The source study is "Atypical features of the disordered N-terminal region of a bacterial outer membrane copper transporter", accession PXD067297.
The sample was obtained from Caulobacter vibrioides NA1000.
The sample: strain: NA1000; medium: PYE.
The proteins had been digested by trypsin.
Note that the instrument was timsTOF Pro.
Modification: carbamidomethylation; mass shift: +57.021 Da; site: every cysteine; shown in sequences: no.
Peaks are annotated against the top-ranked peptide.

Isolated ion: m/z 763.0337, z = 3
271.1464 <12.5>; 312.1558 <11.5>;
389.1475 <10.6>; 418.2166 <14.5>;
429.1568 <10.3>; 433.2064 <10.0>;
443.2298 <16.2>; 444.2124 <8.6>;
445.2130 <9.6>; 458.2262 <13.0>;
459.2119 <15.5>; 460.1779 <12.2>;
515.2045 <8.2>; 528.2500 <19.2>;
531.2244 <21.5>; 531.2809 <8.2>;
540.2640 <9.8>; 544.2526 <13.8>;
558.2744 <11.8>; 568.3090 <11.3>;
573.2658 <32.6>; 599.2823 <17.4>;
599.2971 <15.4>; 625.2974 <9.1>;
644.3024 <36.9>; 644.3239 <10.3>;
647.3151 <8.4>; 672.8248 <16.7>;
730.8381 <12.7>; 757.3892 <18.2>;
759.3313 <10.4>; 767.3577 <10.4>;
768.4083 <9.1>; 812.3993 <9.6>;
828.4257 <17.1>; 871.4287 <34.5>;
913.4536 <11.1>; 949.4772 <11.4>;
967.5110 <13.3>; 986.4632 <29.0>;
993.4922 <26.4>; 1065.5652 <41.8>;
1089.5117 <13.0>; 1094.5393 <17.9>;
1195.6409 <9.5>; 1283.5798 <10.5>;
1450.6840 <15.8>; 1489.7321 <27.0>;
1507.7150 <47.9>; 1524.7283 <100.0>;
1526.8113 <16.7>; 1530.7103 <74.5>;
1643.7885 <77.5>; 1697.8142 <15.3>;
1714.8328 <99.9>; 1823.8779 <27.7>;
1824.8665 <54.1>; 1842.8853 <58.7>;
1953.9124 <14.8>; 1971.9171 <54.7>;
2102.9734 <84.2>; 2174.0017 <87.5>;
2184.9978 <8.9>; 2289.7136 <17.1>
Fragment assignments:
* 528.2500 = y4
* 871.4287 = y7 +TEL
* 544.2526 = y9++ +SE
* 672.8248 = y12++ +SGL
* 1530.7103 = y14 +AD
* 1643.7885 = y15 +I
* 1714.8328 = y16 +A
* 1842.8853 = y17 +Q
* 1971.9171 = y18 +E
* 986.4632 = y18++
* 2102.9734 = y19 +M
* 2174.0017 = y20 +A
* 445.2130 = b4
* 573.2658 = b5 +Q
* 644.3024 = b6 +A
* 757.3892 = b7 +I
* 828.4257 = b8 +A
* 1697.8142 = y16-NH3
* 1824.8665 = y17-H2O
* 1953.9124 = y18-H2O
* 389.1475 = internal-MEQ
Top hit: IAMEQAIADSGLSETELSHER (tentative); else IAMEQAIADSGLSETEISHER (tentative)
The sequence fits with Ile and with Leu.
Neutral mass: 2286.079 Da